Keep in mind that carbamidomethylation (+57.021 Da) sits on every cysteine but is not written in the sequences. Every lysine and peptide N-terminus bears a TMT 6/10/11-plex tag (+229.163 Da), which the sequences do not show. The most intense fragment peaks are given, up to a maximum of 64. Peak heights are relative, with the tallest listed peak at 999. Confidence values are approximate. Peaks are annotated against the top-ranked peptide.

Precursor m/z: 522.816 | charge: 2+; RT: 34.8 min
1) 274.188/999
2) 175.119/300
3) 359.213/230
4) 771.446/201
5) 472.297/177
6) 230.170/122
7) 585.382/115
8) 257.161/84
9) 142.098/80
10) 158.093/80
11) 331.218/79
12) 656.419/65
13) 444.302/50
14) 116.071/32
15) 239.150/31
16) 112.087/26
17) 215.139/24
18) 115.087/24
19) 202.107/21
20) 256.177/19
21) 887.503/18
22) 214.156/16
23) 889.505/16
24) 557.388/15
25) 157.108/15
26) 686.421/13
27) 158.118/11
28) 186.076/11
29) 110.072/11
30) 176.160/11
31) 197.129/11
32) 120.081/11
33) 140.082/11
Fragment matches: 112.087 = Imm-R-NH3, 157.108 = y1-H2O, 158.093 = y1-NH3, 175.119 = y1, 230.170 = intact tag, 256.177 = y2-H2O, 257.161 = y2-NH3, 274.188 = y2, 331.218 = a1, 359.213 = b1, 444.302 = a2, 472.297 = b2, 557.388 = a3, 585.382 = b3, 656.419 = b4, 686.421 = y6, 771.446 = b5
Proposed peptides:
#1 EIIADVR - 99%
PTMs: only the fixed ones
Elemental formula: C43[13C]4H82N11[15N]O14
Intensity explained: 88%
Precursor neutral mass: 1043.617 Da
Residues whose order the peaks leave open: none

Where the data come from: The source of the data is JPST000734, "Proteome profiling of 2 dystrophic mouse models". The sample material stems from Mus musculus. The sample: strain: C57BL/6 background; material: tibialis anterior muscle; health: mixed: healthy and Duchenne muscular dystrophy models; time: 80 weeks of age; multiplexed genotypes: wild type, mdx, mdx52 (3 mice each); fraction: IEF fraction 32. The peptides come from proteins digested with trypsin. The spectra come from Q Exactive, and fragmentation was by HCD.